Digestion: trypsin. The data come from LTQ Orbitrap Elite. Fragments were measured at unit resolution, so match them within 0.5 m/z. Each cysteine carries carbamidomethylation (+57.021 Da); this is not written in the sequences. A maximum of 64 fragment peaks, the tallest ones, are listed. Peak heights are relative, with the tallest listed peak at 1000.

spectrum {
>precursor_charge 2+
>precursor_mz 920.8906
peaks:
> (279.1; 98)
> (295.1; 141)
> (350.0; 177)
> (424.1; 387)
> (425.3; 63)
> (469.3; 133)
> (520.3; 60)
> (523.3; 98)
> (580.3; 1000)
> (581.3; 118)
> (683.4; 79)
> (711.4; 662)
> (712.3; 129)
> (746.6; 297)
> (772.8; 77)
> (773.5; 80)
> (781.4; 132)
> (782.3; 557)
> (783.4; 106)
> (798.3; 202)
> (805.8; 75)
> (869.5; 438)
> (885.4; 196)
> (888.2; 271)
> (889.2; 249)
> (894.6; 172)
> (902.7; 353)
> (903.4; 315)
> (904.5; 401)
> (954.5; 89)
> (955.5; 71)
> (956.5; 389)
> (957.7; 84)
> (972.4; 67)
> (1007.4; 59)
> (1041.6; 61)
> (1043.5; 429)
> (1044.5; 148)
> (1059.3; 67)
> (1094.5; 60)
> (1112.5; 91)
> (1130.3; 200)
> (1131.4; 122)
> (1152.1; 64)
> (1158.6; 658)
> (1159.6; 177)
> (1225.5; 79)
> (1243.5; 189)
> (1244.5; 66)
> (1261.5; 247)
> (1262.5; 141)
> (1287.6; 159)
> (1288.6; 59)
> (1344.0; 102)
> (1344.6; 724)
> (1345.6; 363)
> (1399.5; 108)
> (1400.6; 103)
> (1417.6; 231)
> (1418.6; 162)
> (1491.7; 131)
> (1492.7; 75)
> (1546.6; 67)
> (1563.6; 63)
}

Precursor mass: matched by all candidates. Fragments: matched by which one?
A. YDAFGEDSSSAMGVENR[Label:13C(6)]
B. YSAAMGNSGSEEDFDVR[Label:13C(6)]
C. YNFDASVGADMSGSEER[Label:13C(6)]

(A)

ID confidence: 99%
Matched peaks: 279.1 [b2+], 295.1 [y2+], 424.1 [y3+], 425.3 [y3+ isotope], 523.3 [y4+], 580.3 [y5+], 581.3 [y5+ isotope], 683.4 [b6+], 711.4 [y6+], 712.3 [y6+ isotope], 746.6 [y14++], 772.8 [y15-H2O++], 782.3 [y7+], 783.4 [y7+ isotope], 798.3 [b7+], 869.5 [y8+], 885.4 [b8+], 956.5 [y9+], 957.7 [y9+ isotope], 972.4 [b9+], 1043.5 [y10+], 1044.5 [y10+ isotope], 1059.3 [b10+], 1112.5 [b11-H2O+], 1130.3 [b11+], 1131.4 [b11+ isotope], 1158.6 [y11+], 1159.6 [y11+ isotope], 1243.5 [b12-H2O+], 1261.5 [b12+], 1262.5 [b12+ isotope], 1287.6 [y12+], 1288.6 [y12+ isotope], 1344.6 [y13+], 1345.6 [y13+ isotope], 1399.5 [b14-H2O+], 1400.6 [b14-H2O+ isotope], 1417.6 [b14+], 1418.6 [b14+ isotope], 1491.7 [y14+], 1492.7 [y14+ isotope], 1546.6 [b15+]